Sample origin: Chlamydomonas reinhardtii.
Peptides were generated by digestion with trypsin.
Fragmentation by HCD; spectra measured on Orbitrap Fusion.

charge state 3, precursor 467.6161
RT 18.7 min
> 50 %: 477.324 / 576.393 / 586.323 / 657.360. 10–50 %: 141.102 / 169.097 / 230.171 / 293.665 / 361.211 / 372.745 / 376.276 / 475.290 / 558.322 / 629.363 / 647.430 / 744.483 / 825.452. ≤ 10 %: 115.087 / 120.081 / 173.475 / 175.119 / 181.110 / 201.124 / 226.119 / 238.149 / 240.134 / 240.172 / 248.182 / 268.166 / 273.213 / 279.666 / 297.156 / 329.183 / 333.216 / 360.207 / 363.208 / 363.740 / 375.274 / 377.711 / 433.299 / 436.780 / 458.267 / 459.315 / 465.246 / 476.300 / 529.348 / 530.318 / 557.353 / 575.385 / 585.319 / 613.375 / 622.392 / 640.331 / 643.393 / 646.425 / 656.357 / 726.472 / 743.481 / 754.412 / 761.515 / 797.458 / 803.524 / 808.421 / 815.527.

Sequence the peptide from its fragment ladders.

Precursor m/z 467.6161 at 3+ works out to 1399.826 Da neutral mass.

y series (read from the C-terminus; start 19.018, water plus a proton):
y1 376.276: +357.258 = K(+229.16)
y2 477.324: +101.048 = T
y3 576.393: +99.069 = V
y4 647.430: +71.037 = A
y5 744.483: +97.053 = P
y6 815.527: +71.044 = A
From the last y ion up to MH+: 585.31 = residues not identified by this step

b series read N-terminus first; origin at a proton (1.007):
b1 361.211: +360.204 = M with the terminal +229.16
b2 458.267: +97.056 = P
b3 586.323: +128.056 = Q
b4 657.360: +71.037 = A
b5 754.412: +97.052 = P
b6 825.452: +71.040 = A
(MH+ - H2O) less the final b ion: 557.37 = residues not identified by this step

The match is [TMT6plex]-MPQAPAVTK[TMT6plex] (calculated mass 1399.826 Da).

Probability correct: 0.99
Assigned peaks: 477.324 y(2), 657.360 b(4), 586.323 b(3), 576.393 y(3), 647.430 y(4), 361.211 b(1), 744.483 y(5), 376.276 y(1), 169.097 int. AP, 629.363 a(4), 825.452 b(6), 372.745 y(5) 2+, 141.102 int. AP-CO, 230.171 whole tag, 558.322 a(3), 226.119 int. PQ, 268.166 int. PAV, 333.216 a(1), 797.458 a(6), 458.267 b(2), 297.156 int. PQA, 640.331 b(4)-NH3, 726.472 y(5)-H2O, 363.740 y(5)-H2O 2+, 240.134 int. APA, 815.527 y(6), 459.315 y(2)-H2O, 754.412 b(5), 808.421 b(6)-NH3, 201.124 int. VT, 465.246 int. PQAPA